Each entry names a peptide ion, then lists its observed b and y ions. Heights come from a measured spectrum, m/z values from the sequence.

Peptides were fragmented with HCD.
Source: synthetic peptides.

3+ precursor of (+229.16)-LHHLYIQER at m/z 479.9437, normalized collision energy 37
175.12 21 y1
240.66 2 b2++
304.16 3 y2
309.19 31 b3++
343.25 46 b1
365.73 9 b4++
432.22 9 y3
480.31 100 b2
545.30 20 y4
617.37 14 b3
708.37 59 y5
730.46 1 b4
821.45 34 y6
958.51 3 y7

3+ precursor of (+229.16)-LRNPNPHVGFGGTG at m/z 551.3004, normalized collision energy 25
177.09 37 y2
234.11 6 y3
291.13 4 y4
307.20 9 b3++
412.75 12 b5++
438.20 9 y5
461.28 9 b6++
495.22 12 y6
529.81 100 b7++
579.34 64 b8++
594.29 12 y7
607.85 43 b9++
681.39 49 b10++
709.90 36 b11++
738.41 90 b12++

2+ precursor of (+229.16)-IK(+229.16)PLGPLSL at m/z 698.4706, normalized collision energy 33
132.10 1 y1
219.13 6 y2
343.25 15 b1
429.27 10 y4
455.83 23 b4++
484.34 37 b5++
486.29 7 y5
527.35 1 y8++
532.87 14 b6++
589.41 100 b7++
632.92 76 b8++
696.43 17 y7
700.51 23 b2
910.65 7 b4
967.67 8 b5
1053.69 6 y8
1177.81 2 b7

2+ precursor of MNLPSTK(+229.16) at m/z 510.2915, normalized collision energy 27
246.09 77 b2
331.21 46 y4++
359.17 26 b3
376.28 7 y1
387.75 21 y5++
477.32 6 y2
564.36 12 y3
661.41 100 y4
774.49 5 y5

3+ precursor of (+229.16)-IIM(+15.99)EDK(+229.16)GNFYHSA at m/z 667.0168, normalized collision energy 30
177.09 6 y2
314.15 31 y3
343.25 6 b1
456.34 4 b2
477.21 4 y4
576.80 8 y8++
602.85 6 b6++
603.37 3 b3
624.28 1 y5
634.32 3 y9++
688.39 23 b8++
732.42 2 b4
761.92 57 b9++
843.45 100 b10++
847.44 7 b5
911.98 5 b11++

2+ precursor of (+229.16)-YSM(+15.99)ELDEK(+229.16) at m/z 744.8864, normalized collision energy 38
376.28 50 y1
393.23 56 b1
480.27 29 b2
505.32 100 y2
620.35 21 y3
627.30 2 b3
733.43 17 y4
756.34 4 b4
862.47 8 y5
869.43 2 b5
984.45 4 b6
1096.54 2 y7
1113.50 2 b7

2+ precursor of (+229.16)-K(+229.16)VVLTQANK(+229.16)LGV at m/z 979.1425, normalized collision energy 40
587.43 100 b1
645.45 26 y4
686.50 43 b2
759.49 16 y5
785.56 52 b3
830.53 18 y6
835.55 35 b9++
892.09 16 b10++
898.65 39 b4
920.60 8 b11++
999.70 17 b5
1059.64 13 y8
1127.76 18 b6
1172.72 12 y9
1198.79 12 b7
1312.84 16 b8

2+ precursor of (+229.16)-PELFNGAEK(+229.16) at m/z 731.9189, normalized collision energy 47
327.22 3 b1
376.28 39 y1
456.27 100 b2
505.32 12 y2
569.35 28 b3
576.36 5 y3
633.38 12 y4
716.42 9 b4
747.42 6 y5
830.46 6 b5
887.48 6 b6
894.49 4 y6
958.52 2 b7
1007.57 2 y7

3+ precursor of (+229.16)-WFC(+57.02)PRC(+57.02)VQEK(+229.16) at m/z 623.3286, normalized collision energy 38
376.28 100 y1
416.25 57 b1
488.75 29 b5++
505.32 56 y2
563.32 54 b2
568.77 11 b6++
573.32 25 y7++
618.30 11 b7++
633.38 71 y3
653.33 19 y8++
682.33 6 b8++
723.35 76 b3
726.87 52 y9++
732.45 27 y4
746.85 13 b9++
820.40 36 b4
892.48 25 y5

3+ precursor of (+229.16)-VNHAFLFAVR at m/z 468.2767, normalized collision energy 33
175.12 10 y1
274.19 2 y2
290.67 100 b3++
326.19 46 b4++
329.24 4 b1
345.22 7 y3
399.73 13 b5++
443.28 42 b2
456.27 4 b6++
492.29 22 y4
580.34 10 b3
605.38 19 y5
651.38 2 b4
752.45 23 y6
823.48 6 y7

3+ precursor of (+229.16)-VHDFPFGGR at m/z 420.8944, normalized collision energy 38
175.12 14 y1
232.14 3 y2
233.65 100 b2++
267.15 19 y5++
289.16 32 y3
291.17 89 b3++
329.24 56 b1
364.70 3 b4++
436.23 50 y4
466.30 22 b2
515.27 3 b7++
533.28 54 y5
581.32 46 b3
680.35 4 y6
728.39 3 b4

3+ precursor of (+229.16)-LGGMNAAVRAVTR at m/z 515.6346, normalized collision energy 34
175.12 100 y1
343.25 29 b1
446.27 43 y4
457.30 43 b3
550.32 29 b9++
585.83 14 b10++
588.34 43 b4
601.82 86 y12++
635.37 43 b11++
685.89 71 b12++
702.38 43 b5
773.42 29 b6
844.45 14 b7